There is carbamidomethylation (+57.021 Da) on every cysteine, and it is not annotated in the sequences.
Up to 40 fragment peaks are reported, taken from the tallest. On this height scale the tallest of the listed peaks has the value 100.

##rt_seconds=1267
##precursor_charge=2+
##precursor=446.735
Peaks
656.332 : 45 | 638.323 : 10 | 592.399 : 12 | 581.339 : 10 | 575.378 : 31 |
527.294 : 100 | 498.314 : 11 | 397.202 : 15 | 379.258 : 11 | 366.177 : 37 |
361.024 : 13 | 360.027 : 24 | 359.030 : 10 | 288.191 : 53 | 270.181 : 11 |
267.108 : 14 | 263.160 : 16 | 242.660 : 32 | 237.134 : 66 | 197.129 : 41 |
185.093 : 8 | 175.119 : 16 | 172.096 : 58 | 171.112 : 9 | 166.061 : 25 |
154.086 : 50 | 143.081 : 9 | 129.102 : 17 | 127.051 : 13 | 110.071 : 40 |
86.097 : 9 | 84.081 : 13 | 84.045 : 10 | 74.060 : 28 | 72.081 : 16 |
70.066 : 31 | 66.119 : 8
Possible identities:
1. VHEPTPGR: 0.98
Modifications: none
Elemental formula: C38H61N13O12
Monoisotopic mass: 891.4563 Da
Intensity explained: 46%
Backbone bonds with an ion: 4 of 7
Protein match: Mycothiol acetyltransferase (mshD, A0A9R0P7L9)
Order not shown by the fragments: P4-G7
Peak identities:
175.119	y1
527.294	y5
656.332	y6
397.202	y7^2
237.134	b2
366.177	b3
638.323	y6-18
267.108	int(HE)
70.066	immonium P
72.081	immonium V
74.060	immonium T
84.045	immonium E-18
110.071	immonium H

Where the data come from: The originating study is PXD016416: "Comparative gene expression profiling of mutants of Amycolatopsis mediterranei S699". In terms of species, the sample is from Amycolatopsis mediterranei S699. Sample conditions: material: cells. Protein cleavage by trypsin. The peptides were measured on Q Exactive.